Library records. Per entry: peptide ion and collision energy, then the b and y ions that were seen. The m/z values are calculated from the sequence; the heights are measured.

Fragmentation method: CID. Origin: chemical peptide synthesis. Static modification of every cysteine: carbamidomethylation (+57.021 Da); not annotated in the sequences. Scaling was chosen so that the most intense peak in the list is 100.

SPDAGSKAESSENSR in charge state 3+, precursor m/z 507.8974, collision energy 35
175.119 -- 1 <y1>
185.092 -- 7 <b2>
253.122 -- 1 <y4^2>
262.151 -- 1 <y2>
296.638 -- 1 <y5^2>
300.119 -- 10 <b3>
322.156 -- 1 <b7^2>
340.154 -- 2 <y6^2>
357.674 -- 1 <b8^2>
371.156 -- 10 <b4>
376.194 -- 6 <y3>
404.675 -- 1 <y7^2>
422.196 -- 6 <b9^2>
428.178 -- 3 <b5>
440.194 -- 2 <y8^2>
465.712 -- 2 <b10^2>
505.237 -- 1 <y4>
515.210 -- 1 <b6>
547.757 -- 7 <y10^2>
573.749 -- 2 <b12^2>
576.268 -- 68 <y11^2>
592.269 -- 7 <y5>
611.787 -- 23 <y12^2>
630.771 -- 1 <b13^2>
643.305 -- 2 <b7>
669.300 -- 100 <y13^2>
679.301 -- 11 <y6>
714.342 -- 1 <b8>
717.826 -- 4 <y14^2>
808.343 -- 3 <y7>
843.384 -- 2 <b9>
879.380 -- 3 <y8>
930.416 -- 1 <b10>
1007.475 -- 1 <y9>
1017.448 -- 1 <b11>
1146.491 -- 1 <b12>
1151.529 -- 1 <y11>

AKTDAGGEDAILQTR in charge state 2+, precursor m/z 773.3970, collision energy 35
276.167 -- 7 <y2>
301.151 -- 4 <b7^2>
301.187 -- 4 <b3>
404.225 -- 15 <y3>
416.214 -- 13 <b4>
458.704 -- 1 <b10^2>
473.254 -- 2 <y8^2>
487.251 -- 36 <b5>
501.764 -- 3 <y9^2>
517.309 -- 52 <y4>
530.275 -- 1 <y10^2>
544.273 -- 4 <b6>
565.794 -- 2 <y11^2>
571.788 -- 1 <b12^2>
601.294 -- 9 <b7>
623.307 -- 5 <y12^2>
630.393 -- 18 <y5>
673.831 -- 4 <y13^2>
686.341 -- 1 <b14^2>
701.430 -- 54 <y6>
730.337 -- 11 <b8>
737.878 -- 21 <y14^2>
816.457 -- 31 <y7>
845.364 -- 32 <b9>
916.401 -- 8 <b10>
945.500 -- 17 <y8>
1002.521 -- 40 <y9>
1029.485 -- 26 <b11>
1059.543 -- 100 <y10>
1130.580 -- 48 <y11>
1142.569 -- 16 <b12>
1245.607 -- 36 <y12>
1270.627 -- 8 <b13>
1346.655 -- 67 <y13>
1371.675 -- 5 <b14>

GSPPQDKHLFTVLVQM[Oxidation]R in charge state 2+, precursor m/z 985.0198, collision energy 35
322.154 -- 1 <y2>
339.166 -- 1 <b4>
424.206 -- 2 <b8^2>
450.213 -- 4 <y3>
467.225 -- 3 <b5>
505.279 -- 1 <y8^2>
549.281 -- 5 <y4>
554.283 -- 3 <b10^2>
582.252 -- 5 <b6>
630.350 -- 3 <y10^2>
654.341 -- 3 <b12^2>
662.365 -- 5 <y5>
694.398 -- 4 <y11^2>
710.347 -- 5 <b7>
751.911 -- 3 <y12^2>
760.417 -- 2 <b14^2>
761.434 -- 3 <y6>
815.940 -- 1 <y13^2>
824.446 -- 3 <b15^2>
847.406 -- 3 <b8>
862.482 -- 12 <y7>
864.467 -- 4 <y14^2>
912.993 -- 100 <y15^2>
956.509 -- 9 <y16^2>
960.490 -- 10 <b9>
1009.550 -- 10 <y8>
1107.558 -- 7 <b10>
1122.634 -- 10 <y9>
1208.606 -- 2 <b11>
1259.693 -- 24 <y10>
1307.674 -- 5 <b12>
1387.788 -- 14 <y11>
1420.758 -- 3 <b13>
1502.815 -- 2 <y12>
1519.827 -- 6 <b14>
1630.873 -- 1 <y13>
1647.885 -- 2 <b15>
1727.926 -- 5 <y14>
1794.921 -- 2 <b16>

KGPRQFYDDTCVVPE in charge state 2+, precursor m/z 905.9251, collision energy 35
283.176 -- 1 <b3>
344.182 -- 1 <y3>
439.238 -- 1 <b7^2>
439.278 -- 1 <b4>
443.250 -- 1 <y4>
496.751 -- 1 <b8^2>
554.265 -- 1 <b9^2>
567.336 -- 1 <b5>
603.281 -- 1 <y5>
604.788 -- 1 <b10^2>
684.804 -- 2 <b11^2>
704.328 -- 1 <y6>
714.405 -- 1 <b6>
734.338 -- 19 <b12^2>
764.840 -- 1 <y12^2>
783.872 -- 100 <b13^2>
813.367 -- 1 <y13^2>
819.355 -- 1 <y7>
832.398 -- 3 <b14^2>
841.878 -- 1 <y14^2>
877.468 -- 2 <b7>
934.382 -- 1 <y8>
992.495 -- 4 <b8>
1097.446 -- 1 <y9>
1107.522 -- 6 <b9>
1208.569 -- 1 <b10>
1244.514 -- 1 <y10>
1368.600 -- 1 <b11>
1372.573 -- 1 <y11>
1467.669 -- 2 <b12>
1566.737 -- 10 <b13>
1625.726 -- 1 <y13>
1663.790 -- 1 <b14>
1682.748 -- 1 <y14>

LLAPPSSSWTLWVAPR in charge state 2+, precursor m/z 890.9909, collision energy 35
272.172 -- 1 <y2>
298.213 -- 1 <b3>
343.209 -- 3 <y3>
395.265 -- 1 <b4>
442.277 -- 1 <y4>
492.318 -- 1 <b5>
558.303 -- 1 <y9^2>
579.350 -- 1 <b6>
628.357 -- 4 <y5>
645.336 -- 1 <y11^2>
666.382 -- 1 <b7>
693.862 -- 1 <y12^2>
741.441 -- 1 <y6>
742.388 -- 100 <y13^2>
753.414 -- 1 <b8>
777.907 -- 12 <y14^2>
834.449 -- 1 <y15^2>
842.488 -- 1 <y7>
939.493 -- 1 <b9>
1028.568 -- 1 <y8>
1040.541 -- 1 <b10>
1115.600 -- 1 <y9>
1153.625 -- 2 <b11>
1202.632 -- 1 <y10>
1289.664 -- 1 <y11>
1339.704 -- 1 <b12>
1386.716 -- 2 <y12>
1438.773 -- 4 <b13>
1483.769 -- 2 <y13>
1509.810 -- 2 <b14>
1554.806 -- 1 <y14>
1606.863 -- 1 <b15>

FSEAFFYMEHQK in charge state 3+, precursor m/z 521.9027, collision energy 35
235.108 -- 21 <b2>
271.140 -- 2 <y4^2>
275.171 -- 1 <y2>
364.150 -- 4 <b3>
412.230 -- 11 <y3>
418.192 -- 2 <y6^2>
435.187 -- 10 <b4>
541.273 -- 5 <y4>
565.260 -- 7 <y8^2>
582.256 -- 5 <b5>
600.779 -- 27 <y9^2>
645.268 -- 4 <b10^2>
665.300 -- 100 <y10^2>
672.313 -- 9 <y5>
708.816 -- 74 <y11^2>
709.298 -- 74 <b11^2>
729.324 -- 1 <b6>
835.377 -- 3 <y6>
892.388 -- 1 <b7>
982.445 -- 2 <y7>

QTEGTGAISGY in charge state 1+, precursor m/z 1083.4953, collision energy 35
326.135 -- 5 <y3>
359.156 -- 1 <b3>
416.178 -- 11 <b4>
439.219 -- 13 <y4>
510.256 -- 12 <y5>
517.225 -- 15 <b5>
567.277 -- 23 <y6>
574.247 -- 17 <b6>
645.284 -- 28 <b7>
668.325 -- 21 <y7>
725.346 -- 87 <y8>
758.368 -- 100 <b8>
845.400 -- 49 <b9>
854.389 -- 67 <y9>
902.421 -- 57 <b10>
955.437 -- 11 <y10>

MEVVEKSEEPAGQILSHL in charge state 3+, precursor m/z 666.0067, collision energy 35
235.142 -- 1 <y4^2>
261.090 -- 13 <b2>
269.161 -- 3 <y2>
291.684 -- 1 <y5^2>
356.193 -- 6 <y3>
360.159 -- 10 <b3>
384.224 -- 1 <y7^2>
459.227 -- 6 <b4>
466.723 -- 2 <b8^2>
468.269 -- 55 <y9^2>
469.277 -- 21 <y4>
531.245 -- 10 <b9^2>
532.790 -- 5 <y10^2>
579.771 -- 8 <b10^2>
582.361 -- 11 <y5>
588.270 -- 8 <b5>
597.312 -- 2 <y11^2>
615.290 -- 14 <b11^2>
640.828 -- 4 <y12^2>
643.800 -- 70 <b12^2>
704.875 -- 6 <y13^2>
707.830 -- 11 <b13^2>
710.420 -- 5 <y6>
716.365 -- 2 <b6>
764.372 -- 15 <b14^2>
767.441 -- 21 <y7>
769.396 -- 22 <y14^2>
803.397 -- 3 <b7>
818.931 -- 47 <y15^2>
820.914 -- 10 <b15^2>
838.478 -- 7 <y8>
864.430 -- 3 <b16^2>
868.465 -- 100 <y16^2>
932.959 -- 21 <b17^2>
932.986 -- 21 <y17^2>
935.531 -- 18 <y9>
1061.482 -- 25 <b9>
1064.573 -- 2 <y10>
1158.535 -- 1 <b10>
1193.616 -- 1 <y11>
1229.572 -- 1 <b11>
1280.648 -- 1 <y12>
1286.593 -- 1 <b12>
1408.743 -- 1 <y13>
1414.652 -- 1 <b13>
1527.736 -- 1 <b14>

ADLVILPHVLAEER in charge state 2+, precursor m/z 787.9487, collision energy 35
300.155 -- 6 <b3>
304.162 -- 2 <y2>
399.224 -- 9 <b4>
427.230 -- 2 <y7^2>
430.255 -- 1 <b8^2>
433.204 -- 1 <y3>
475.756 -- 7 <y8^2>
504.241 -- 2 <y4>
512.308 -- 15 <b5>
532.298 -- 3 <y9^2>
536.332 -- 1 <b10^2>
588.840 -- 7 <y10^2>
617.325 -- 5 <y5>
625.392 -- 8 <b6>
636.372 -- 1 <b12^2>
638.375 -- 4 <y11^2>
694.917 -- 20 <y12^2>
700.893 -- 1 <b13^2>
716.394 -- 3 <y6>
722.445 -- 1 <b7>
752.430 -- 1 <y13^2>
853.453 -- 3 <y7>
859.504 -- 1 <b8>
950.505 -- 100 <y8>
958.572 -- 3 <b9>
1063.589 -- 31 <y9>
1071.656 -- 2 <b10>
1142.693 -- 1 <b11>
1176.674 -- 17 <y10>
1271.736 -- 3 <b12>
1275.742 -- 1 <y11>
1388.826 -- 1 <y12>
1400.778 -- 1 <b13>

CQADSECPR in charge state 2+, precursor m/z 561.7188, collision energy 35
175.119 -- 75 <y1>
272.172 -- 53 <y2>
281.126 -- 16 <y4^2>
289.096 -- 37 <b2>
360.134 -- 46 <b3>
382.156 -- 6 <y6^2>
417.674 -- 29 <y7^2>
432.202 -- 100 <y3>
475.161 -- 82 <b4>
481.703 -- 21 <y8^2>
562.193 -- 15 <b5>
648.277 -- 83 <y5>
691.235 -- 38 <b6>
763.304 -- 49 <y6>
834.341 -- 91 <y7>
851.266 -- 21 <b7>
948.319 -- 28 <b8>
962.400 -- 30 <y8>

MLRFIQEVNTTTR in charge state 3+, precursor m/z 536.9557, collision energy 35
175.119 -- 1 <y1>
189.111 -- 1 <y3^2>
201.120 -- 1 <b3^2>
239.635 -- 1 <y4^2>
245.132 -- 2 <b2>
276.167 -- 3 <y2>
296.656 -- 3 <y5^2>
331.196 -- 2 <b5^2>
346.190 -- 4 <y6^2>
377.214 -- 10 <y3>
395.226 -- 16 <b6^2>
401.233 -- 3 <b3>
459.747 -- 36 <b7^2>
474.741 -- 5 <y8^2>
478.262 -- 16 <y4>
509.281 -- 100 <b8^2>
531.283 -- 12 <y9^2>
548.301 -- 1 <b4>
566.303 -- 11 <b9^2>
592.305 -- 72 <y5>
604.817 -- 1 <y10^2>
616.826 -- 11 <b10^2>
661.385 -- 11 <b5>
667.350 -- 2 <b11^2>
682.868 -- 9 <y11^2>
691.373 -- 9 <y6>
717.874 -- 1 <b12^2>
739.410 -- 3 <y12^2>
789.444 -- 8 <b6>
820.416 -- 10 <y7>
918.487 -- 15 <b7>
948.474 -- 1 <y8>
1017.555 -- 4 <b8>
1131.598 -- 1 <b9>

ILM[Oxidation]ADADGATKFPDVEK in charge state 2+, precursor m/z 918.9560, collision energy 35
276.155 -- 4 <y2>
374.211 -- 6 <b3>
375.224 -- 17 <y3>
445.248 -- 4 <b4>
482.261 -- 1 <y8^2>
490.251 -- 5 <y4>
546.290 -- 2 <y10^2>
552.274 -- 1 <b11^2>
560.275 -- 14 <b5>
587.304 -- 66 <y5>
625.808 -- 2 <b12^2>
631.312 -- 8 <b6>
639.322 -- 9 <y12^2>
674.334 -- 3 <b13^2>
696.836 -- 6 <y13^2>
732.354 -- 7 <y14^2>
734.372 -- 50 <y6>
746.339 -- 27 <b7>
781.382 -- 4 <b15^2>
803.360 -- 5 <b8>
805.872 -- 59 <y15^2>
845.903 -- 5 <b16^2>
862.414 -- 33 <y16^2>
862.467 -- 33 <y7>
874.398 -- 18 <b9>
963.515 -- 33 <y8>
975.445 -- 10 <b10>
1034.552 -- 8 <y9>
1091.573 -- 100 <y10>
1103.540 -- 8 <b11>
1206.600 -- 27 <y11>
1250.609 -- 40 <b12>
1277.637 -- 42 <y12>
1347.661 -- 3 <b13>
1392.664 -- 14 <y13>
1462.688 -- 23 <b14>
1463.701 -- 31 <y14>
1561.757 -- 10 <b15>
1610.737 -- 4 <y15>
1690.799 -- 8 <b16>

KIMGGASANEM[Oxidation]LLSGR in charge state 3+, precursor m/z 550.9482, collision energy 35
160.090 -- 1 <y3^2>
175.119 -- 8 <y1>
187.117 -- 1 <b3^2>
232.140 -- 21 <y2>
242.186 -- 5 <b2>
244.138 -- 2 <b5^2>
273.174 -- 5 <y5^2>
319.172 -- 100 <y3>
323.173 -- 2 <b7^2>
346.692 -- 14 <y6^2>
373.227 -- 11 <b3>
411.213 -- 11 <y7^2>
415.713 -- 6 <b9^2>
430.248 -- 8 <b4>
432.257 -- 99 <y4>
468.234 -- 20 <y8^2>
480.234 -- 27 <b10^2>
487.270 -- 7 <b5>
503.753 -- 5 <y9^2>
545.341 -- 52 <y5>
547.269 -- 1 <y10^2>
553.752 -- 3 <b11^2>
558.307 -- 16 <b6>
582.788 -- 7 <y11^2>
610.294 -- 78 <b12^2>
611.298 -- 14 <y12^2>
639.809 -- 17 <y13^2>
645.339 -- 11 <b7>
666.836 -- 57 <b13^2>
692.376 -- 27 <y6>
705.329 -- 22 <y14^2>
710.352 -- 27 <b14^2>
716.376 -- 22 <b8>
761.871 -- 36 <y15^2>
821.419 -- 9 <y7>
830.419 -- 15 <b9>
935.461 -- 6 <y8>
959.461 -- 8 <b10>
1006.499 -- 1 <y9>
1093.531 -- 1 <y10>
1106.497 -- 3 <b11>
1219.581 -- 2 <b12>
1221.589 -- 1 <y12>
1278.611 -- 1 <y13>